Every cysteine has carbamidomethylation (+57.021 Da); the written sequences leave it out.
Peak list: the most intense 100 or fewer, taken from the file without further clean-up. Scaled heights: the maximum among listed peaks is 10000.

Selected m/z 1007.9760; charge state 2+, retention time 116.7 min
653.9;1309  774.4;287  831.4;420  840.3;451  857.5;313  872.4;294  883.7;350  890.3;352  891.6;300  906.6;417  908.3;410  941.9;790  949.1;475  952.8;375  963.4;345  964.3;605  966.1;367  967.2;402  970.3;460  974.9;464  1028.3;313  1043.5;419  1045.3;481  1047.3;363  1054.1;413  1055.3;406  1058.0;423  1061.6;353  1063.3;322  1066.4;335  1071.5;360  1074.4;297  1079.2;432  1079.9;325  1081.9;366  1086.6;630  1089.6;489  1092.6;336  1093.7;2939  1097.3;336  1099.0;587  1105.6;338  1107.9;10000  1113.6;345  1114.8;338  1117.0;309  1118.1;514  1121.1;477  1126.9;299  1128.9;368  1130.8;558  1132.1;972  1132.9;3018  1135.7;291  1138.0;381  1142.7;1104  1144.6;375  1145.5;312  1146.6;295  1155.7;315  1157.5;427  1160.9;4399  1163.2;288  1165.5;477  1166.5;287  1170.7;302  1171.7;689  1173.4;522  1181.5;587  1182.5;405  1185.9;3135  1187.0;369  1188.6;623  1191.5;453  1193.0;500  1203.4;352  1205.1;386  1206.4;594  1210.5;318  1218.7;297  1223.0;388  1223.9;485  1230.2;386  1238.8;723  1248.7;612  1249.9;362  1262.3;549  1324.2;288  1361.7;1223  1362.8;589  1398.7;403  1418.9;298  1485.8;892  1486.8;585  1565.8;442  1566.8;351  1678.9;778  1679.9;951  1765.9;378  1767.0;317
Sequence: DLTSISCMPSRIGFLSCA 0.99
Chemical formula: C84H139N23O28S3
Calculated monoisotopic mass: 2013.9322 Da
Backbone bonds with an ion: 10 of 17
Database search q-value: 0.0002
Protein's organism: Schizosaccharomyces pombe
Peaks accounted for: 906.6 = y8-NH3+, 1092.6 = b10+, 1107.9 = y10+, 1238.8 = y11+, 1248.7 = b11+, 1249.9 = b11+ 13C, 1361.7 = b12+, 1362.8 = b12+ 13C, 1398.7 = y12+, 1418.9 = b13+, 1485.8 = y13+, 1486.8 = y13+ 13C, 1565.8 = b14+, 1566.8 = b14+ 13C, 1678.9 = b15+, 1679.9 = b15+ 13C

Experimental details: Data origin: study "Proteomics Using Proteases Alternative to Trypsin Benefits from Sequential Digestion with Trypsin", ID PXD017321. Sample species: Schizosaccharomyces pombe OY26. Sample conditions: strain: oy26; material: whole cell lysate; extract: in-gel digest with AspN. The digest was prepared with Asp-N. Instrument: LTQ Orbitrap Elite; fragmentation: CID. Fragment masses are of low resolution, good to about 0.5 m/z.